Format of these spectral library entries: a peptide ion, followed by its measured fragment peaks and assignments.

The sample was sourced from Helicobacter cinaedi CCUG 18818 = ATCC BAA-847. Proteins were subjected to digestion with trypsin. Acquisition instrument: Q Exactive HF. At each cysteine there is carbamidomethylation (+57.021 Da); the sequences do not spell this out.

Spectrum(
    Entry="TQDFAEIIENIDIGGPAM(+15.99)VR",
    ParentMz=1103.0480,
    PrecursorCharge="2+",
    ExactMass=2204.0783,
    mz_array=[230.114,243.133,244.092,263.103,300.155,304.035,334.139,345.141,358.160,429.197,448.259,463.183,524.272,542.284,561.345,562.350,563.240,576.259,589.320,639.355,640.367,646.334,656.368,674.271,692.285,703.356,752.443,787.367,805.369,816.438,867.467,931.470,1085.611,1094.591,1158.592,1223.636,1287.631,1336.716,1400.728,1449.812],
    intensity_array=[5069,3502,2268,2272,3243,2409,3079,8218,2928,2902,2919,4033,2439,3549,2371,2662,2262,2327,2534,7353,2658,3081,3576,2649,3776,10000,6969,2466,2426,5327,5152,5712,8104,4482,4174,7022,5750,8599,5655,3239],
    ion=["b2","int EI","int QD","int DF","","","int DFA","b3","","","","int DFAE","","","","","b5","","y5","y7-CH4SO","","y6","","b6-H2O","b6","y7","y8-CH4SO","b7-H2O","b7","y8","y9-CH4SO","y9","","y11-CH4SO","y11","y12-CH4SO","y12","y13-CH4SO","y13","y14-CH4SO"]
)
Conf.: 99%

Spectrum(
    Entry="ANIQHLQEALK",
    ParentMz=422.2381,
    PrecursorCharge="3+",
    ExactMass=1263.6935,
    mz_array=[110.072,129.102,130.086,141.066,147.113,155.118,169.061,173.128,183.112,186.087,200.139,201.123,228.134,249.097,254.150,260.197,285.155,304.000,331.234,354.177,356.229,359.266,372.187,379.207,384.224,419.743,430.300,460.278,471.257,474.767,475.263,571.307,579.282,586.392,588.333,588.825,643.413,701.422,730.444,838.477],
    intensity_array=[2430,3589,3005,2502,3992,1197,1697,3999,1443,2280,1688,1841,897,1659,985,3357,1965,833,1136,885,812,972,2008,1021,2529,1923,1459,986,2512,1808,2549,933,914,970,1519,884,6318,2805,10000,3003],
    ion=["immonium H","y1-H2O","y1-NH3","","y1","","b2-NH3","","","b2","","","","","","y2","","","y3","","","","","int IQH","","y7++","","y4","","y8-H2O++","y8-NH3++","y5-NH3","","","y5","y10-NH3++","","y6","","y7"]
)
Conf.: 99%

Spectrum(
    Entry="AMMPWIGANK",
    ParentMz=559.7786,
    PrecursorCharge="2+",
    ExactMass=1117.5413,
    mz_array=[104.053,120.081,125.071,127.087,129.102,130.087,147.113,159.092,175.090,199.180,203.085,218.150,226.119,227.176,233.165,244.130,256.145,261.156,284.139,289.103,332.193,333.177,342.202,389.214,393.219,397.222,415.181,446.261,454.246,497.289,502.298,525.284,629.319,639.328,657.333,688.378,767.421,768.401,785.430,916.471],
    intensity_array=[3118,804,707,7197,3000,659,1675,887,10000,946,7148,2798,1031,557,516,594,2654,1600,5176,611,817,2238,1851,5830,4072,1285,866,905,691,743,5688,1060,637,563,589,3188,532,753,9844,1628],
    ion=["immonium M","","","","y1-H2O","y1-NH3","y1","immonium W","a2","","b2","","","","","y2-NH3","int PW-CO","y2","int PW","","y3","","","y4","y7++","int PWI","int MPW","","int PWIG","","y5","int PWIGA","","int PWIGAN","","y6","","y7-NH3","y7","y8"]
)
Conf.: 99%